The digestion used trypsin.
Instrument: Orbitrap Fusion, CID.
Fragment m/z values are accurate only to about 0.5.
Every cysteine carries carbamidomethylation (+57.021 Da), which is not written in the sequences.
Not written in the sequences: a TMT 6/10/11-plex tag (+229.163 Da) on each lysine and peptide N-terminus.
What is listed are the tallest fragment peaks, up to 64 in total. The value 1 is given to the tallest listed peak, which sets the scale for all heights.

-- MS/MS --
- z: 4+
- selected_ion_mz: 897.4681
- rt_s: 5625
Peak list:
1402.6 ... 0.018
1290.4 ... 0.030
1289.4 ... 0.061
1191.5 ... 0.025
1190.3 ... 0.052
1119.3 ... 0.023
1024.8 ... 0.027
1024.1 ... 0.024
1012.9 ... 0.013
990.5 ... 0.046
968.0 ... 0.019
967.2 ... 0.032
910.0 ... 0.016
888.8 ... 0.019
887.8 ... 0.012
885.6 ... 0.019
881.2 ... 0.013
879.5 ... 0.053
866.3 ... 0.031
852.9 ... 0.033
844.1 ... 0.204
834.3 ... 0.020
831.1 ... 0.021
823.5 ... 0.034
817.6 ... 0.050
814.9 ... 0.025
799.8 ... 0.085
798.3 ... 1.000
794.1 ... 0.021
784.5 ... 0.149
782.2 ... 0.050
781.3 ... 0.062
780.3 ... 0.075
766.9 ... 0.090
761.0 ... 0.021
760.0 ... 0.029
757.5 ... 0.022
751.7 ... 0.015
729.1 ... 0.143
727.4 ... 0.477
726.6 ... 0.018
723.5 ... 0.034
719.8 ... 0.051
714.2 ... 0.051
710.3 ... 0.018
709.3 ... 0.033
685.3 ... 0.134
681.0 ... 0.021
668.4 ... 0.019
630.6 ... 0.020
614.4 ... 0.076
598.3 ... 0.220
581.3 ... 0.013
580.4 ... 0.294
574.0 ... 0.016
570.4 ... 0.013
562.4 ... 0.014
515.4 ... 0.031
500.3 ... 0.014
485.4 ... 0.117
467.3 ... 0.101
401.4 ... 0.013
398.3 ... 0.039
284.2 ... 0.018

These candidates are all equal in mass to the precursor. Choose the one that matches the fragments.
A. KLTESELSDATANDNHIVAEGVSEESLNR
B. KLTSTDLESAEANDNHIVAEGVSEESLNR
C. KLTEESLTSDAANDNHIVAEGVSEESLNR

KLTEESLTSDAANDNHIVAEGVSEESLNR, candidate C. Per candidate, the matched b and y ions number 24 for A, 20 for B and 26 for C.

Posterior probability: 90%
Assigned peaks:
467.3,y8²⁺
1119.3,y10 +EG
1289.4,y12 +VA
681.0,b8²⁺
852.9,b12²⁺
766.9,b17³⁺
799.8,b18³⁺ +V
784.5,b3-NH3
729.1,y6-H2O or b16³⁺
1290.4,y12 M+1